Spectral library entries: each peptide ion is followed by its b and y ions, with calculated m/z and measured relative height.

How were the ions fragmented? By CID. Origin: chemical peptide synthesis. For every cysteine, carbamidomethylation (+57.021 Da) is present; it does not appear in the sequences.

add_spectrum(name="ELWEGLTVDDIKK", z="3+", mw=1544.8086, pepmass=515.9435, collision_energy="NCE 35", peak_list=[
    (147.113, 1, "y1"),
    (194.650, 1, "y3++"),
    (243.134, 2, "b2"),
    (252.163, 1, "y4++"),
    (275.208, 1, "y2"),
    (309.676, 2, "y5++"),
    (359.211, 2, "y6++"),
    (388.292, 1, "y3"),
    (409.735, 18, "y7++"),
    (466.277, 4, "y8++"),
    (494.787, 81, "y9++"),
    (558.256, 1, "b4"),
    (559.309, 100, "y10++"),
    (615.277, 1, "b5"),
    (618.346, 1, "y5"),
    (652.348, 88, "y11++"),
    (700.359, 1, "b12++"),
    (708.890, 1, "y12++"),
    (717.414, 1, "y6"),
    (728.361, 1, "b6"),
    (818.462, 1, "y7"),
    (829.409, 1, "b7"),
    (928.477, 1, "b8"),
    (931.546, 1, "y8"),
    (1043.504, 1, "b9"),
    (1158.531, 1, "b10")
])

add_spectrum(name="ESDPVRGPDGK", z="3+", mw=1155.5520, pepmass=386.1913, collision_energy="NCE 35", peak_list=[
    (147.113, 1, "y1"),
    (204.134, 5, "y2"),
    (208.611, 2, "y4++"),
    (217.082, 1, "b2"),
    (237.121, 8, "y5++"),
    (315.172, 41, "y6++"),
    (319.161, 2, "y3"),
    (332.109, 1, "b3"),
    (342.669, 1, "b6++"),
    (364.706, 15, "y7++"),
    (371.180, 1, "b7++"),
    (413.233, 100, "y8++"),
    (416.214, 5, "y4"),
    (419.706, 1, "b8++"),
    (429.162, 1, "b4"),
    (470.746, 9, "y9++"),
    (473.235, 17, "y5"),
    (477.220, 2, "b9++"),
    (505.731, 1, "b10++"),
    (514.262, 1, "y10++"),
    (528.230, 1, "b5"),
    (629.337, 1, "y6"),
    (684.331, 1, "b6"),
    (741.353, 1, "b7"),
    (838.405, 1, "b8")
])

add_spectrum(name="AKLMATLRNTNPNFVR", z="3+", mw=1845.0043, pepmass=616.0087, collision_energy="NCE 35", peak_list=[
    (175.119, 1, "y1"),
    (200.139, 3, "b2"),
    (268.153, 1, "y4++"),
    (274.187, 1, "y2"),
    (313.223, 2, "b3"),
    (316.679, 1, "y5++"),
    (365.220, 1, "b7++"),
    (421.256, 1, "y3"),
    (424.225, 1, "y7++"),
    (443.271, 1, "b8++"),
    (444.264, 2, "b4"),
    (481.246, 1, "y8++"),
    (500.292, 1, "b9++"),
    (515.301, 1, "b5"),
    (535.299, 1, "y4"),
    (550.816, 1, "b10++"),
    (559.297, 2, "y9++"),
    (607.837, 1, "b11++"),
    (615.839, 1, "y10++"),
    (616.349, 1, "b6"),
    (632.352, 6, "y5"),
    (656.364, 1, "b12++"),
    (666.363, 8, "y11++"),
    (701.881, 11, "y12++"),
    (713.385, 1, "b13++"),
    (729.433, 1, "b7"),
    (746.394, 1, "y6"),
    (767.401, 43, "y13++"),
    (786.919, 1, "b14++"),
    (823.943, 100, "y14++"),
    (836.454, 1, "b15++"),
    (847.442, 1, "y7"),
    (885.534, 1, "b8"),
    (887.991, 1, "y15++"),
    (961.485, 1, "y8"),
    (999.577, 1, "b9"),
    (1100.625, 1, "b10"),
    (1214.667, 1, "b11"),
    (1230.670, 1, "y10")
])

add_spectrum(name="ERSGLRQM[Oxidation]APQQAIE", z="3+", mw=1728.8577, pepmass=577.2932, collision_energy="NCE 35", peak_list=[
    (261.145, 4, "y2"),
    (272.148, 1, "b5++"),
    (286.151, 1, "b2"),
    (332.182, 1, "y3"),
    (350.198, 1, "b6++"),
    (373.183, 1, "b3"),
    (414.228, 1, "b7++"),
    (430.204, 1, "b4"),
    (460.240, 1, "y4"),
    (487.745, 1, "b8++"),
    (523.264, 5, "b9++"),
    (543.289, 1, "b5"),
    (571.790, 1, "b10++"),
    (594.296, 1, "y10++"),
    (635.820, 3, "b11++"),
    (685.352, 1, "y6"),
    (699.390, 1, "b6"),
    (699.849, 13, "b12++"),
    (722.864, 1, "y13++"),
    (735.368, 66, "b13++"),
    (756.389, 1, "y7"),
    (791.910, 100, "b14++"),
    (800.915, 1, "y14++"),
    (827.448, 1, "b7"),
    (903.424, 1, "y8"),
    (1031.483, 1, "y9")
])

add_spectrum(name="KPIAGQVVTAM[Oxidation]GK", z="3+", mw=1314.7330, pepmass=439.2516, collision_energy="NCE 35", peak_list=[
    (147.113, 1, "y1"),
    (170.123, 1, "b3++"),
    (204.134, 1, "y2"),
    (205.642, 1, "b4++"),
    (211.607, 1, "y4++"),
    (226.155, 1, "b2"),
    (234.152, 1, "b5++"),
    (262.131, 10, "y5++"),
    (298.182, 10, "b6++"),
    (311.665, 31, "y6++"),
    (339.239, 9, "b3"),
    (347.716, 38, "b7++"),
    (351.170, 3, "y3"),
    (361.199, 7, "y7++"),
    (397.250, 87, "b8++"),
    (410.276, 3, "b4"),
    (422.207, 23, "y4"),
    (425.229, 2, "y8++"),
    (447.774, 8, "b9++"),
    (453.739, 1, "y9++"),
    (467.298, 3, "b5"),
    (483.293, 2, "b10++"),
    (489.258, 1, "y10++"),
    (523.254, 100, "y5"),
    (545.800, 1, "y11++"),
    (556.810, 4, "b11++"),
    (585.321, 5, "b12++"),
    (594.326, 2, "y12++"),
    (595.356, 22, "b6"),
    (622.323, 35, "y6"),
    (694.425, 33, "b7"),
    (721.391, 5, "y7"),
    (793.493, 4, "b8"),
    (849.450, 1, "y8"),
    (894.541, 1, "b9"),
    (906.471, 1, "y9"),
    (977.508, 1, "y10")
])

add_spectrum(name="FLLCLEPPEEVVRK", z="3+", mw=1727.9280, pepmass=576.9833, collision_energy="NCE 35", peak_list=[
    (251.179, 1, "y4++"),
    (261.160, 12, "b2"),
    (303.214, 1, "y2"),
    (315.700, 1, "y5++"),
    (374.244, 3, "b3"),
    (380.222, 1, "y6++"),
    (402.282, 1, "y3"),
    (428.748, 1, "y7++"),
    (477.274, 13, "y8++"),
    (501.351, 1, "y4"),
    (534.274, 5, "b4"),
    (541.796, 8, "y9++"),
    (598.338, 17, "y10++"),
    (630.393, 1, "y5"),
    (647.359, 2, "b5"),
    (678.353, 45, "y11++"),
    (734.895, 100, "y12++"),
    (759.436, 1, "y6"),
    (776.401, 3, "b6"),
    (791.437, 5, "y13++"),
    (791.919, 5, "b13++"),
    (856.489, 1, "y7"),
    (873.454, 1, "b7"),
    (953.541, 3, "y8"),
    (970.507, 1, "b8"),
    (1082.584, 1, "y9"),
    (1099.549, 1, "b9"),
    (1195.668, 1, "y10"),
    (1228.592, 1, "b10")
])

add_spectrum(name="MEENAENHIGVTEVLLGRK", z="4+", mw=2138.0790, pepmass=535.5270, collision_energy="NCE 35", peak_list=[
    (152.111, 1, "y2++"),
    (158.445, 1, "y4+++"),
    (196.139, 1, "y5+++"),
    (229.162, 1, "y6+++"),
    (237.163, 7, "y4++"),
    (261.090, 64, "b2"),
    (272.176, 1, "y7+++"),
    (293.705, 14, "y5++"),
    (303.214, 1, "y2"),
    (338.882, 1, "y9+++"),
    (343.240, 25, "y6++"),
    (360.235, 41, "y3"),
    (390.133, 14, "b3"),
    (395.584, 3, "y11+++"),
    (407.761, 4, "y7++"),
    (441.270, 10, "y12+++"),
    (458.285, 16, "y8++"),
    (473.319, 56, "y4"),
    (478.182, 19, "b8++"),
    (504.176, 9, "b4"),
    (522.298, 30, "y14+++"),
    (545.977, 37, "y15+++"),
    (563.235, 3, "b10++"),
    (575.213, 6, "b5"),
    (583.992, 100, "y16+++"),
    (586.404, 32, "y5"),
    (592.872, 41, "y11++"),
    (612.769, 5, "b11++"),
    (661.401, 24, "y12++"),
    (663.293, 5, "b12++"),
    (685.472, 13, "y6"),
    (704.256, 13, "b6"),
    (718.423, 39, "y13++"),
    (727.814, 27, "b13++"),
    (777.349, 23, "b14++"),
    (782.944, 14, "y14++"),
    (814.515, 4, "y7"),
    (818.462, 29, "y15++"),
    (833.891, 7, "b15++"),
    (875.484, 20, "y16++"),
    (890.433, 1, "b16++"),
    (915.562, 3, "y8"),
    (918.943, 1, "b17++"),
    (955.357, 3, "b8"),
    (1004.527, 1, "y18++"),
    (1014.631, 1, "y9"),
    (1068.442, 1, "b9"),
    (1071.652, 1, "y10"),
    (1125.463, 1, "b10"),
    (1184.736, 1, "y11"),
    (1224.531, 1, "b11"),
    (1553.690, 1, "b14")
])

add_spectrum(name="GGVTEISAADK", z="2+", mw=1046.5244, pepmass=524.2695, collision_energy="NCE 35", peak_list=[
    (147.113, 1, "y1"),
    (214.119, 16, "b3"),
    (246.127, 1, "y5++"),
    (262.140, 15, "y2"),
    (302.669, 1, "y6++"),
    (315.166, 22, "b4"),
    (333.177, 15, "y3"),
    (367.190, 1, "y7++"),
    (404.214, 38, "y4"),
    (417.714, 21, "y8++"),
    (444.209, 40, "b5"),
    (467.248, 24, "y9++"),
    (491.246, 73, "y5"),
    (495.759, 2, "y10++"),
    (557.293, 39, "b6"),
    (604.330, 97, "y6"),
    (644.325, 24, "b7"),
    (715.362, 11, "b8"),
    (733.373, 58, "y7"),
    (786.399, 17, "b9"),
    (834.420, 100, "y8"),
    (901.426, 10, "b10"),
    (933.489, 1, "y9")
])

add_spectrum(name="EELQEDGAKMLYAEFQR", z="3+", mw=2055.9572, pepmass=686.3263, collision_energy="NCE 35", peak_list=[
    (225.627, 1, "y3++"),
    (259.092, 3, "b2"),
    (290.148, 1, "y4++"),
    (303.178, 3, "y2"),
    (325.666, 5, "y5++"),
    (372.177, 3, "b3"),
    (407.198, 17, "y6++"),
    (450.246, 25, "y3"),
    (463.740, 5, "y7++"),
    (500.235, 3, "b4"),
    (529.260, 3, "y8++"),
    (566.253, 4, "b10++"),
    (579.289, 42, "y4"),
    (593.308, 9, "y9++"),
    (622.795, 14, "b11++"),
    (629.278, 6, "b5"),
    (650.326, 72, "y5"),
    (657.337, 11, "y11++"),
    (704.327, 4, "b12++"),
    (714.851, 21, "y12++"),
    (739.845, 7, "b13++"),
    (744.305, 2, "b6"),
    (779.372, 38, "y13++"),
    (801.326, 1, "b7"),
    (804.367, 7, "b14++"),
    (813.389, 100, "y6"),
    (843.401, 20, "y14++"),
    (872.363, 5, "b8"),
    (899.943, 30, "y15++"),
    (926.473, 10, "y7"),
    (941.930, 4, "b16++"),
    (964.465, 1, "y16++"),
    (1000.458, 2, "b9"),
    (1057.514, 2, "y8"),
    (1131.499, 3, "b10"),
    (1185.609, 1, "y9"),
    (1244.583, 4, "b11"),
    (1256.646, 1, "y10"),
    (1478.683, 1, "b13")
])